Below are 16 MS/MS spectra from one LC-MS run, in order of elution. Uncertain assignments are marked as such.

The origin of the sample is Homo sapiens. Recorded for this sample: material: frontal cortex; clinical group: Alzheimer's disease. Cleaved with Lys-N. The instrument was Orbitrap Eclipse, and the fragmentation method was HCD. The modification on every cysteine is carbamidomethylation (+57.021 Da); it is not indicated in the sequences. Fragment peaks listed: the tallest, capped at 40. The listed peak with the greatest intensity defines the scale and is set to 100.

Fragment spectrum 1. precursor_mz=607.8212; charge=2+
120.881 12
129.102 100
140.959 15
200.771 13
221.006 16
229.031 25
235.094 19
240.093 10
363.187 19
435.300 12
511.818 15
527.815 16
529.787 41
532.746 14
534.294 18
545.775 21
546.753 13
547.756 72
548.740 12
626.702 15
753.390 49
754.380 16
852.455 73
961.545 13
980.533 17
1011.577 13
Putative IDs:
1) KPGGGQVEVKSE, 0.90
Modifications: none
Elemental formula: C51H87N15O19
Precursor error: -2.0 ppm
Taxon: Homo sapiens
Marked peaks: y2 (235.094), y3 (363.187), b11 2+ (534.294), b8 (753.390), b9 (852.455)

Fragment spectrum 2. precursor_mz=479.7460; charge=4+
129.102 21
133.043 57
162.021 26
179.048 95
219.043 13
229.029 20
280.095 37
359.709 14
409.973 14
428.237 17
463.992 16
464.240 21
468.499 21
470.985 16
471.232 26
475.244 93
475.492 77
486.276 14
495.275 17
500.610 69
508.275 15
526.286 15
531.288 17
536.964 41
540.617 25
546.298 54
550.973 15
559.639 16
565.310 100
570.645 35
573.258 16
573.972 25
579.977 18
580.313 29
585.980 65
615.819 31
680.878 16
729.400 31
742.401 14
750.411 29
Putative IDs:
1) KYNRRPAETNLRHTC, 0.99
Modifications: only the fixed ones
Elemental formula: C79H130N30O24S
Precursor error: -2.4 ppm
Taxon: Homo sapiens
Marked peaks: imm. C(cam) (133.043), y1 (179.048), y2 (280.095), b5 2+ (359.709), prec-H2O 4+ (475.244), prec-NH3 4+ (475.492), b12 3+ (500.610), b8 2+ (508.275), b13 3+ (546.298), y4 (573.258), b14 3+ (579.977), b14 3+ 13C (580.313), b10 2+ (615.819), b12 2+ (750.411)

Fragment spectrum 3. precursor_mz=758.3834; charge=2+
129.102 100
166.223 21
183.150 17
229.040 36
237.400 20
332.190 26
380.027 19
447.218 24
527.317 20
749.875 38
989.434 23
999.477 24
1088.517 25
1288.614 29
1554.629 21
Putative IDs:
1) KVAEVEGEQVDNKA, 0.90
Modifications: none
Elemental formula: C63H106N18O25
Precursor error: -3.6 ppm
Taxon: Homo sapiens
Marked peaks: y3 (332.190), y4 (447.218), b5 (527.317), prec-NH3 2+ (749.875), y10 (1088.517)

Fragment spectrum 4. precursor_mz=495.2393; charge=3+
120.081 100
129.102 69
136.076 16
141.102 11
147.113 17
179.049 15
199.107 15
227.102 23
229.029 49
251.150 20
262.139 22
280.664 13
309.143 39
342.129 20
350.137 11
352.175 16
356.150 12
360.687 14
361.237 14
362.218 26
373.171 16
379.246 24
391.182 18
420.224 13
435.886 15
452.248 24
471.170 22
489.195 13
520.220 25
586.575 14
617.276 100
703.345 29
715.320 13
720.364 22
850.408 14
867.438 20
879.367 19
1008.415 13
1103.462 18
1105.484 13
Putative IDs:
1) KLHPEDFPEEDK, 0.99
Modifications: none
Elemental formula: C66H98N16O23
Precursor error: -2.0 ppm
Taxon: Homo sapiens
Marked peaks: imm. F (120.081), y1-H2O (129.102), y1 (147.113), int PE-CO (199.107), int PE (227.102), int LH (251.150), y2 (262.139), y5 2+ (309.143), int PED (342.129), b6-NH3 2+ (352.175), b6 2+ (360.687), b3-H2O (361.237), b3-NH3 (362.218), y3-H2O (373.171), b3 (379.246), y3 (391.182), int PEED (471.170), int PEDF (489.195), y4 (520.220), y5 (617.276), b6-NH3 (703.345), b6 (720.364), b7-NH3 (850.408), b7 (867.438), y7 (879.367), y8 (1008.415), y9 (1105.484)

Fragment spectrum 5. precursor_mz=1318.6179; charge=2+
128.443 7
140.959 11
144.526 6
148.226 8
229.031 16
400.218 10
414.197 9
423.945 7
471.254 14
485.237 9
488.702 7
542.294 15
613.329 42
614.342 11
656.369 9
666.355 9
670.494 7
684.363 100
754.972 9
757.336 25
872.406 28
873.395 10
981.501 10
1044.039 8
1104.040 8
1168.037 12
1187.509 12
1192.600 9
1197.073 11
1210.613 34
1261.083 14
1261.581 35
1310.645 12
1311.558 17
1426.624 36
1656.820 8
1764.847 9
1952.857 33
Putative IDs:
1) KAAEAAAAPAESAAPAAGEEPSKEEGEP, 0.90
Modifications: none
Elemental formula: C110H174N30O45
Precursor error: -1.4 ppm
Taxon: Homo sapiens
Marked peaks: b4 (400.218), b5 (471.254), b6 (542.294), b7 (613.329), a8 (656.369), b8-H2O (666.355), b8 (684.363), y7-H2O (757.336), y8 (872.406), b11 (981.501), b25 2+ (1168.037), y11 (1187.509), b14-H2O (1192.600), b14 (1210.613), b27 2+ (1261.083), b27 2+ 13C (1261.581), y13-H2O (1311.558), y14 (1426.624), b20 (1764.847), y20 (1952.857)

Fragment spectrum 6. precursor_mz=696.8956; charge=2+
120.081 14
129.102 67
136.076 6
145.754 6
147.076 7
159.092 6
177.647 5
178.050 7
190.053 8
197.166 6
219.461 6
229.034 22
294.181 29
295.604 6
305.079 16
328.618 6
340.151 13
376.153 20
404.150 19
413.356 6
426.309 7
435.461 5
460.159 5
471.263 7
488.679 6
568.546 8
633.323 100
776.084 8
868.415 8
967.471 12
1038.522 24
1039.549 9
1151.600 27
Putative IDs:
1) KLLAVSDRYLGTG, 0.90
Modifications: none
Elemental formula: C62H105N17O19
Precursor error: -0.4 ppm
Taxon: Homo sapiens
Marked peaks: imm. Y (136.076), b4 (426.309), y8 (868.415), y9 (967.471), y10 (1038.522), y11 (1151.600)

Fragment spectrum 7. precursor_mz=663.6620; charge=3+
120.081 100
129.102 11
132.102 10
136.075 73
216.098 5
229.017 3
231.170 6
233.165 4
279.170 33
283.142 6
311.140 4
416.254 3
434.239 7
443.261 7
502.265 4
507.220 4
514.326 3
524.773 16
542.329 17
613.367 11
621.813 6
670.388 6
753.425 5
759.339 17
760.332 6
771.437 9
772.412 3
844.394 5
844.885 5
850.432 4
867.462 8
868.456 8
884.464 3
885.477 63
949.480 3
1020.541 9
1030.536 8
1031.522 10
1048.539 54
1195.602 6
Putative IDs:
1) KSTVPHAYATADCDLGAVL, 0.90
Modifications: only the fixed ones
Elemental formula: C86H137N23O29S
Precursor error: -1.6 ppm
Taxon: Homo sapiens
Marked peaks: y1 (132.102), imm. Y (136.075), y2 (231.170), b4 (416.254), b12 2+ (621.813), b14 2+ (759.339), b16 2+ (844.394), b8 (884.464)
Probably co-isolated: KSQVVAGTNYFI (2+), giving y2 (279.170), b4 (443.261), b5 (542.329), b6 (613.367), b7 (670.388), b8 (771.437), b9 (885.477), b10 (1048.539)

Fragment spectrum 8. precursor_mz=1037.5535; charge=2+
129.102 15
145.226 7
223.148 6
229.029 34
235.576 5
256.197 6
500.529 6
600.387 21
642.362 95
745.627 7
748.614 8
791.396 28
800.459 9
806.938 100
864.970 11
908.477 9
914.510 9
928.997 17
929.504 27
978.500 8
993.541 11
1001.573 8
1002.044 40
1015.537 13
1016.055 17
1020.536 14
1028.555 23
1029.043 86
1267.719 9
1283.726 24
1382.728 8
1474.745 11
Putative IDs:
1) KFADLTDAAARNAELLRQA, 0.90
Modifications: none
Elemental formula: C89H148N28O29
Precursor error: -2.0 ppm
Taxon: Homo sapiens
Marked peaks: y5 (600.387), y12 2+ (642.362), b7 (791.396), y7 (800.459), y15 2+ (806.938), y8 (914.510), b17 2+ (928.997), b17 2+ 13C (929.504), prec-H2O 2+ (1028.555), prec-NH3 2+ (1029.043), y12 (1283.726), b14 (1474.745)

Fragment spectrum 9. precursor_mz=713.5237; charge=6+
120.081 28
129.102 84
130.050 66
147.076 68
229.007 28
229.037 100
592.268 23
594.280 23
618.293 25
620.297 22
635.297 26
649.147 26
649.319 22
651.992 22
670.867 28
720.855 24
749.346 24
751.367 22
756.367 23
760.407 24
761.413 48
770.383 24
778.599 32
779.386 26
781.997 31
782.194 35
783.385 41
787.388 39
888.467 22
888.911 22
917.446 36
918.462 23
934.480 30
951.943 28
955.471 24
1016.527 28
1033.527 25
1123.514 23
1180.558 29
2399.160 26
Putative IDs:
1) KACVVHGSDLKDM[+15.9949]TSEQLDDILKYHTEIVFARTSPQQ, 0.60
2) none of these, 0.40
Marked peaks: imm. F (120.081), y1-NH3 (130.050), y1 (147.076), b20 3+ (749.346), y7-NH3 (770.383), y8-NH3 (917.446), y8 (934.480), b17 2+ (951.943), y9-NH3 (1016.527), b20 2+ (1123.514)

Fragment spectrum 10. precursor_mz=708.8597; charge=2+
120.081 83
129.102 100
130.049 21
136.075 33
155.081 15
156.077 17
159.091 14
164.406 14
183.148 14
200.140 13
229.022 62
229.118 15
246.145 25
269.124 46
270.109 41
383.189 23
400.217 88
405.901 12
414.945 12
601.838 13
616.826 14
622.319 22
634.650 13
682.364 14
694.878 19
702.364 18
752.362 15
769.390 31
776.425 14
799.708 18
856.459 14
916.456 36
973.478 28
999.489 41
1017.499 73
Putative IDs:
1) KGTAYTFFTPGNL, 0.90
Modifications: none
Elemental formula: C67H97N15O19
Precursor error: -2.6 ppm
Taxon: Homo sapiens
Marked peaks: imm. F (120.081), imm. Y (136.075), int PG (155.081), y2-NH3 (229.118), y2 (246.145), int PGN (269.124), y4-NH3 (383.189), y4 (400.217), b6 (622.319), b7-NH3 (752.362), b7 (769.390), b8 (916.456), b9-H2O (999.489), b9 (1017.499)

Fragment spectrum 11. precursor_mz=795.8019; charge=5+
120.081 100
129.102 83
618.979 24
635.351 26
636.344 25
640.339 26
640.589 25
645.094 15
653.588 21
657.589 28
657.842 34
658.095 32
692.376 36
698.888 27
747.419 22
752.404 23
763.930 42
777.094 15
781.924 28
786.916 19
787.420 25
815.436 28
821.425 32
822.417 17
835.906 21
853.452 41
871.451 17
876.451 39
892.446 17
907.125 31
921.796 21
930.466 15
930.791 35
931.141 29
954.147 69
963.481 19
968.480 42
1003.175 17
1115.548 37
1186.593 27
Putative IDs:
1) KVINSVDIKQSRPYRLATGSDDNCAAFFEGPPFKF, 0.90
Modifications: only the fixed ones
Elemental formula: C179H272N48O53S
Precursor error: -1.4 ppm
Taxon: Homo sapiens
Marked peaks: imm. F (120.081), y5 (635.351), y6 (692.376), b21 3+ (777.094), b22 3+ (815.436), y7 (821.425), b23 3+ (853.452), b25 3+ (930.466), b26 3+ (954.147), y8 (968.480), b27 3+ (1003.175), y9 (1115.548), y10 (1186.593)

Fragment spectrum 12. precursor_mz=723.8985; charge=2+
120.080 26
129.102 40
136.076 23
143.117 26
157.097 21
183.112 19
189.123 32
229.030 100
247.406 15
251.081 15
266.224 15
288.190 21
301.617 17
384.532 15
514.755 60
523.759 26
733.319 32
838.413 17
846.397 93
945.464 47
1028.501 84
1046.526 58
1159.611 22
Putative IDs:
1) KEASMEGIVTIVGL, 0.90
Modifications: none
Elemental formula: C63H111N15O21S
Precursor error: +1.7 ppm
Taxon: Homo sapiens
Marked peaks: int VG-CO (129.102), int VG (157.097), y2 (189.123), y3 (288.190), b10-H2O 2+ (514.755), b10 2+ (523.759), b7 (733.319), b8 (846.397), b9 (945.464), b10-H2O (1028.501), b10 (1046.526), b11 (1159.611)

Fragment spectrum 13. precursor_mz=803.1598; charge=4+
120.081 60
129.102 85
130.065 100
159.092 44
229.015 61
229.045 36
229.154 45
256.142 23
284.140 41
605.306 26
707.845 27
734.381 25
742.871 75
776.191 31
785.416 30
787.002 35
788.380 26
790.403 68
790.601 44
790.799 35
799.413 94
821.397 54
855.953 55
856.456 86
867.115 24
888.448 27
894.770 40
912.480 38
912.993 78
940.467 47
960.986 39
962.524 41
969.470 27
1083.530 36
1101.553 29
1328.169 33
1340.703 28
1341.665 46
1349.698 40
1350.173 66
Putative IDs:
1) KKASWTWGPEGQGAILLVNCDRETPWLP, 0.90
Modifications: only the fixed ones
Elemental formula: C146H221N39O41S
Precursor error: -0.8 ppm
Taxon: Homo sapiens
Marked peaks: b2 2+ (129.102), imm. W (159.092), y2 (229.154), b14 2+ (742.871), b15-H2O 2+ (790.403), b15 2+ (799.413), b16 2+ (855.953), b16 2+ 13C (856.456)

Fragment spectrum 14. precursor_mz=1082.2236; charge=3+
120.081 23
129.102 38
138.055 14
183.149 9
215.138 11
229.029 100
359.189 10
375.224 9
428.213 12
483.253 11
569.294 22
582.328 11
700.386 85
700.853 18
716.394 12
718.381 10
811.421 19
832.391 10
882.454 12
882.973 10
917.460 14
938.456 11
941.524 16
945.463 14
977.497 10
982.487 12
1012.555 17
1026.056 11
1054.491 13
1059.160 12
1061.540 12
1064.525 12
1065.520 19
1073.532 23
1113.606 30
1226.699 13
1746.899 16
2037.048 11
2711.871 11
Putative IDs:
1) KETPFLSNPGTNLVFEDEITALQPEVDKL, 0.90
Modifications: none
Elemental formula: C146H230N34O49
Precursor error: -1.9 ppm
Taxon: Homo sapiens
Marked peaks: imm. F (120.081), b3 (359.189), y3 (375.224), int PGTNL (483.253), y6 (700.386), b6 (716.394), y7-NH3 (811.421), b8 (917.460), y8 (941.524), b17 2+ (945.463), y9 (1012.555), y10 (1113.606), y11 (1226.699), y15 (1746.899)

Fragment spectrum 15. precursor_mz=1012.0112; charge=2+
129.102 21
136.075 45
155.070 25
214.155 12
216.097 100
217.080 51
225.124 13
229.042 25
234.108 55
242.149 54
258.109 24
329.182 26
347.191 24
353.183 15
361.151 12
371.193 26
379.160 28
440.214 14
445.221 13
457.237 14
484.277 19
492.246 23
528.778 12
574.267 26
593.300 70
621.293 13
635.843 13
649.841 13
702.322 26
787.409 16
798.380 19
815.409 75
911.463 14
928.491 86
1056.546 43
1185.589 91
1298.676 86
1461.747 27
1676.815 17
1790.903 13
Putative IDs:
1) KNMAEQIIQEIYSQIQS, 0.99
Modifications: none
Elemental formula: C87H143N23O30S
Precursor error: -0.7 ppm
Taxon: Homo sapiens
Marked peaks: imm. Y (136.075), int QI-CO (214.155), y2-H2O (216.097), y2-NH3 (217.080), y2 (234.108), int QI (242.149), int EQ (258.109), y3-H2O (329.182), y3 (347.191), int EQI-H2O (353.183), int YSQ-H2O (361.151), int EQI (371.193), int YSQ (379.160), b4 (445.221), y4-H2O (457.237), int EQII (484.277), int IYSQ (492.246), b9 2+ (528.778), b5 (574.267), b10 2+ (593.300), b11 2+ (649.841), b6 (702.322), a7 (787.409), b7-NH3 (798.380), b7 (815.409), b8-NH3 (911.463), b8 (928.491), b9 (1056.546), b10 (1185.589), b11 (1298.676), b12 (1461.747), b14 (1676.815)

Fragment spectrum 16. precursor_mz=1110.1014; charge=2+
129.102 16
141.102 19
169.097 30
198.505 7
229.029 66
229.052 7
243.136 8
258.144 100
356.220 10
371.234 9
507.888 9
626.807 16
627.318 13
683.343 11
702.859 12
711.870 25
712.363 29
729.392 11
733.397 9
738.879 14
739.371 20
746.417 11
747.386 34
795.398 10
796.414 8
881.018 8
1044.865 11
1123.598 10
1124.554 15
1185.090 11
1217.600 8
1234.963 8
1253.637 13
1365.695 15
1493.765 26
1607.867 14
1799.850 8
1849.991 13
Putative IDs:
1) KLYNNITFEELGALLEIPAA, 0.90
Modifications: none
Elemental formula: C103H163N23O31
Precursor error: -0.1 ppm
Taxon: Homo sapiens
Marked peaks: int PA-CO (141.102), int PA (169.097), y3 (258.144), int LLE (356.220), y4 (371.234), b10 2+ (626.807), b11 2+ (683.343), b12-H2O 2+ (702.859), b12 2+ (711.870), b6-NH3 (729.392), b13-NH3 2+ (738.879), b6 (746.417), b13 2+ (747.386), b9 (1123.598), b11 (1365.695), b13 (1493.765)